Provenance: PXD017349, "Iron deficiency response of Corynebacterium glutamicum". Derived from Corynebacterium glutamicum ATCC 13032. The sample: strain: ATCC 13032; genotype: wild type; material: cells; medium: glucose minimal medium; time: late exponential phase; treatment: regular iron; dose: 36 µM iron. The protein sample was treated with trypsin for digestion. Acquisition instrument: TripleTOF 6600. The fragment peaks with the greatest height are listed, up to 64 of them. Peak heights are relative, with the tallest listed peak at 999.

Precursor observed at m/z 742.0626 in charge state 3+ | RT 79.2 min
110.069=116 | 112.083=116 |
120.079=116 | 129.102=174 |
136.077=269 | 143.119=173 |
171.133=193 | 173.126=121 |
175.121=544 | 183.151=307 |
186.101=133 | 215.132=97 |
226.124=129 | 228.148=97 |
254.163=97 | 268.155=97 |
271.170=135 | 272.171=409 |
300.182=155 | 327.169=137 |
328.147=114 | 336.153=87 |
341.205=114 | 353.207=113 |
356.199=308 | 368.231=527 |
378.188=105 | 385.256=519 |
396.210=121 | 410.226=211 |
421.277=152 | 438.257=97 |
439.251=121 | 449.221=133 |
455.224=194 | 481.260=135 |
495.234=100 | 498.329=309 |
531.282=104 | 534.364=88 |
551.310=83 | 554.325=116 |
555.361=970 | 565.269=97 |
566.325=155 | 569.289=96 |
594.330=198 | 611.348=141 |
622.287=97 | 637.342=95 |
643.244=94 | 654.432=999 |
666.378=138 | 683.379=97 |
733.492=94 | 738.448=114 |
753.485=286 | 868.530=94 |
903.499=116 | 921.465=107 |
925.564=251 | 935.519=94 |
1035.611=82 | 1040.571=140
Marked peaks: 175.121 is y1, 385.256 is y3, 555.361 is y5, 654.432 is y6, 753.485 is y7, 868.530 is y8, 925.564 is y9, 1040.571 is y10, 611.348 is b7, 368.231 is y3-NH3, 594.330 is b7-NH3, 143.119 is a2
Best hit: LGGVGLNAVAGSGMDGDVVGIPIR
P(correct): 0.90
Calculated mass: 2223.1682 Da
Error: -1.0 ppm
Bonds covered: 9 of 23
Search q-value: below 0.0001
Source protein: UDP-N-acetylglucosamine--N-acetylmuramyl-(pentapeptide) pyrophosphoryl-undecaprenol N-acetylglucosamine transferase (murG, Q8NNN5)
Measured neutral mass: 2223.166 Da